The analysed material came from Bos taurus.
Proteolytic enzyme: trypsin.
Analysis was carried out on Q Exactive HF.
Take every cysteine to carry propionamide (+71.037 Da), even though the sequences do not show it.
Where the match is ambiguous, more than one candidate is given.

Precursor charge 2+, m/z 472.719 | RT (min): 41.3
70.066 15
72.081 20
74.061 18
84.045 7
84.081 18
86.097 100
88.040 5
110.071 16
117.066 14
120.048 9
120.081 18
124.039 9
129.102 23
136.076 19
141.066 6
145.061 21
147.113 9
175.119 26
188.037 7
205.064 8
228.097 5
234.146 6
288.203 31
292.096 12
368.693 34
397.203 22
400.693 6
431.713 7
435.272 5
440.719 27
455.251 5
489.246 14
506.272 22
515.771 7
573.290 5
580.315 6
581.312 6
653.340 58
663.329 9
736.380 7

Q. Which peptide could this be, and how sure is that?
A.
1) SGM[Oxidation]FW[Dioxidation]LR (highly likely, 90%)

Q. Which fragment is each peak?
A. 175.12 = y1; 288.20 = y2; 506.27 = y3; 653.34 = y4; 400.69 = y5²⁺; 145.06 = b2; 292.10 = b3; 489.25 = y3-NH3; 736.38 = y5-CH4SO; 368.69 = y5-CH4SO²⁺; 228.10 = b3-CH4SO; 117.07 = a2; 440.72 = parent-CH4SO²⁺; 205.06 = internal-GM[Oxidation]; 86.10 = L/I immonium; 120.08 = F immonium